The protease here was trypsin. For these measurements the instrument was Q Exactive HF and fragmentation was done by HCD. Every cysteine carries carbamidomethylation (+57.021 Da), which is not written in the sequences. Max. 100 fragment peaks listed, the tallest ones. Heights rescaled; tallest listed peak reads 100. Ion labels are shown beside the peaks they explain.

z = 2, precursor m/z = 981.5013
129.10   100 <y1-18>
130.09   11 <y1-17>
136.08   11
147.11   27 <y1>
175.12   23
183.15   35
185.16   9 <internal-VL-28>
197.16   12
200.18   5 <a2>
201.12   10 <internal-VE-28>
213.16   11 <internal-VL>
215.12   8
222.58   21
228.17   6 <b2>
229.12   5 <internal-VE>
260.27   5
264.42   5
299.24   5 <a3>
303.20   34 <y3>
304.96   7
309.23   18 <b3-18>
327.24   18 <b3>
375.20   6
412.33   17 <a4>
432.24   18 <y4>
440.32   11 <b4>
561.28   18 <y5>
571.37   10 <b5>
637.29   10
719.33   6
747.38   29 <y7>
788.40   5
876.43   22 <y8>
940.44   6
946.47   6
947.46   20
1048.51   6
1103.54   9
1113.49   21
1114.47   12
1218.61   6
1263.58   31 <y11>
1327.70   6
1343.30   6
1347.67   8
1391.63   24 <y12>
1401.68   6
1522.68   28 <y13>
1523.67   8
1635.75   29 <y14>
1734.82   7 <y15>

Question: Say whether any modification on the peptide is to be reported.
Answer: No, none.

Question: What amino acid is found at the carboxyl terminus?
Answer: Lysine, i.e. K.

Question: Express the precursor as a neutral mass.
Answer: (m/z − 1.00728) × 2 = 1960.988 Da.

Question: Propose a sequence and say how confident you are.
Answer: KVVLMQCNIESVEEGVK, 99%

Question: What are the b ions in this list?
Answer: b2, b3, b4 and b5.